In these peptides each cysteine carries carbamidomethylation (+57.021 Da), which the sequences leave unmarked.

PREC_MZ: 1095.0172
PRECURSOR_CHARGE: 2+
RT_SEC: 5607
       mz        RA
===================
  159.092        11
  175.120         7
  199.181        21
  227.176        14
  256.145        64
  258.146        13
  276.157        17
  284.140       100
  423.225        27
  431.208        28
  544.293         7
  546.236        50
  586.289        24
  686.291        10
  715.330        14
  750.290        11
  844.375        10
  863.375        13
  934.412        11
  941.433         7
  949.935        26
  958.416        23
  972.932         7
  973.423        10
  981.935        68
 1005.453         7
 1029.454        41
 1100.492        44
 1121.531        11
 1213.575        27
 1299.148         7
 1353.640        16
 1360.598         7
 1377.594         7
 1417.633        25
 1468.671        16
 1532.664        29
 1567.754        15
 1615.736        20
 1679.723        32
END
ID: LLPWFDGM[Oxidation]LAANEEYFEK (high)
PTMs: oxidation on M8 | Chemical formula: C103H145N21O30S | Bond coverage: 13 of 17 | Protein match: fructose-bisphosphate aldolase (Esi_0138_0072, D7FJY2) | Location: 71-88 | Species: Ectocarpus siliculosus
Assignments: imm(W) = 159.092, a2 = 199.181, b2 = 227.176, int. PW-CO = 256.145, y2-H2O = 258.146, y2 = 276.157, int. PW = 284.140, y3 = 423.225, int. PWF = 431.208, int. LPWF = 544.293, int. PWFD = 546.236, y4 = 586.289, y5 = 715.330, int. PWFDGM[Oxidation] = 750.290, y6 = 844.375, y16-CH4SO++ = 949.935, y7 = 958.416, y16-H2O++ = 972.932, y16-NH3++ = 973.423, y16++ = 981.935, y8 = 1029.454, y9 = 1100.492, y10 = 1213.575, y12-CH4SO = 1353.640, y12 = 1417.633, y13-CH4SO = 1468.671, y13 = 1532.664, y14-CH4SO = 1615.736, y14 = 1679.723

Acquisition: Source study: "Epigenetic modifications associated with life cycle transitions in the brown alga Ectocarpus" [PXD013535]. This one is from Ectocarpus siliculosus. Sample conditions: strain: Ec32; material: histones from isolated nuclei; extract: acid-extracted histones, SDS-PAGE gel band, protease digest. Protease used: trypsin. Measured on Q Exactive HF-X (HCD).